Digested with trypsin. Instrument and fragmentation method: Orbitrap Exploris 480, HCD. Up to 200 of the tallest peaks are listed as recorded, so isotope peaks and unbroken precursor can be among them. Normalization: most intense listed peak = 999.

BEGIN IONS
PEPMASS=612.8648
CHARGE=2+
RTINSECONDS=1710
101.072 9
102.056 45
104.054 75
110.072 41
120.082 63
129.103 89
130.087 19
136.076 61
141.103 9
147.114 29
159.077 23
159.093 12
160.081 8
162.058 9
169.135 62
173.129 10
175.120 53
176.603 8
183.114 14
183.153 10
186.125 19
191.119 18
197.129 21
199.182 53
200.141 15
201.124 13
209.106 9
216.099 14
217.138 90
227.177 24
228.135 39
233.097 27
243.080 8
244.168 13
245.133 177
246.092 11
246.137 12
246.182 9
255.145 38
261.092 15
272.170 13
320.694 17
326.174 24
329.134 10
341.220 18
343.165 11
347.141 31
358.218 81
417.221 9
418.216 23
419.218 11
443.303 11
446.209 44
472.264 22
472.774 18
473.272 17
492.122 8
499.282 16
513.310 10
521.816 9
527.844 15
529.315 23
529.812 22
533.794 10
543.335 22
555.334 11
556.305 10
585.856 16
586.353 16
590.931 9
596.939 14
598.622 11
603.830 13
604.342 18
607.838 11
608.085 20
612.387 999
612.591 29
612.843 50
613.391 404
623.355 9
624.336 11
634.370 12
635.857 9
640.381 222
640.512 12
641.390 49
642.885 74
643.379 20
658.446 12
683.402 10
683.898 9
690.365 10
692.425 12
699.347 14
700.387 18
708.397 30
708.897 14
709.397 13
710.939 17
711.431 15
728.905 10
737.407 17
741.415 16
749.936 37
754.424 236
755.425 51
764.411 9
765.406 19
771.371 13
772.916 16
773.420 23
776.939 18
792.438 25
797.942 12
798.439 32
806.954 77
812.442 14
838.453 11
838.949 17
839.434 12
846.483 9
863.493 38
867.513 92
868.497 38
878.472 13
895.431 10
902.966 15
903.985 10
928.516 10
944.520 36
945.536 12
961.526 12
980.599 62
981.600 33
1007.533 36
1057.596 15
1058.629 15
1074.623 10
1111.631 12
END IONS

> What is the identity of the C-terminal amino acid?
Arginine (R).

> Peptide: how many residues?
11 amino acid residues.

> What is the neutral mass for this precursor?
Subtract 1.00728 from the m/z and multiply the result by 2: 1223.715 Da.

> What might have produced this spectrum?
IMLINPPASLR
Estimated probability: 99%

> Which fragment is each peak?
104.054  M immonium
175.120  y1
217.138  a2
245.133  b2
246.137  b2 iso1
272.170  y5²⁺
320.694  y6²⁺
341.220  internal-LIN
358.218  b3
472.264  internal-MLIN
623.355  y6-NH3
640.381  y6
641.390  y6 iso1
754.424  y7
755.425  y7 iso1
867.513  y8
980.599  y9
981.600  y9 iso1
1111.631  y10

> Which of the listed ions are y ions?
y1, y5, y6, y7, y8, y9 and y10.